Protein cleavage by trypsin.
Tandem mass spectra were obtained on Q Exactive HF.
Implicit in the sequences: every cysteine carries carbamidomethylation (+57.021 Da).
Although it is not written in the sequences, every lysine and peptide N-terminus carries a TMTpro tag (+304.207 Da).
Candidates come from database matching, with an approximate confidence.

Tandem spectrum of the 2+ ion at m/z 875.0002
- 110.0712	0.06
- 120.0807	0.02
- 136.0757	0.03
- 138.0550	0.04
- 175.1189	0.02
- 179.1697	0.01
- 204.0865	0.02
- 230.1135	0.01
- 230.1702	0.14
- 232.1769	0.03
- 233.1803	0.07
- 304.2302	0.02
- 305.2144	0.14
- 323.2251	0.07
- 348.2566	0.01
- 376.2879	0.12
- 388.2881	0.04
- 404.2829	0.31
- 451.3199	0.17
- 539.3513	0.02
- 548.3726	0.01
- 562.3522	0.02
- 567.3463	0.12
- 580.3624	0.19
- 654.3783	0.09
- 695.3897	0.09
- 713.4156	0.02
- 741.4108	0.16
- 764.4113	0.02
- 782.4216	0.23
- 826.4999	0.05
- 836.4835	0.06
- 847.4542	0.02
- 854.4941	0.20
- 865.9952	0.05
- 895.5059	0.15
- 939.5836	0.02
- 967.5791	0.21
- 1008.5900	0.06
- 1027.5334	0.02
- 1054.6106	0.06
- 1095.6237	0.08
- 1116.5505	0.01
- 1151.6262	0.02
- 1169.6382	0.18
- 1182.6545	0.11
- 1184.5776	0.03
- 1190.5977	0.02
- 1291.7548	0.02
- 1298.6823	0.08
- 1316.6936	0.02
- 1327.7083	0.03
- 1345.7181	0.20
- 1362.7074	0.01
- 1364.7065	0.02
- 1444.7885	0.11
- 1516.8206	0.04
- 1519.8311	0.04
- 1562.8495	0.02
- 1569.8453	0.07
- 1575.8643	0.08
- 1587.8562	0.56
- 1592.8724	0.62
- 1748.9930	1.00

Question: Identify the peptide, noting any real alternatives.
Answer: VYSSLLSDEK
P(correct): 0.99

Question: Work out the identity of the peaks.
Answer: {"imm. Y": 136.0757, "cleaved tag": 305.2144, "a1": 376.2879, "b1": 404.2829, "y1": 451.3199, "a2": 539.3513, "y2-H2O": 562.3522, "b2": 567.3463, "y2": 580.3624, "b3": 654.3783, "y3": 695.3897, "a4": 713.4156, "b4": 741.4108, "y4-H2O": 764.4113, "y4": 782.4216, "a5": 826.4999, "b5-H2O": 836.4835, "b5": 854.4941, "parent-H2O²⁺": 865.9952, "y5": 895.5059, "a6": 939.5836, "b6": 967.5791, "y6": 1008.5900, "b7": 1054.6106, "y7": 1095.6237, "b8-H2O": 1151.6262, "b8": 1169.6382, "y8": 1182.6545, "b9": 1298.6823, "y9-H2O": 1327.7083, "y9": 1345.7181, "parent": 1748.9930}

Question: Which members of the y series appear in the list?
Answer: y1, y2, y3, y4, y5, y6, y7, y8 and y9.

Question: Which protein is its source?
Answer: Ubiquitin-protein ligase E3A (Ube3a, A0ABK0L068), residues 235 to 244 (other genes whose proteins hold it: 1).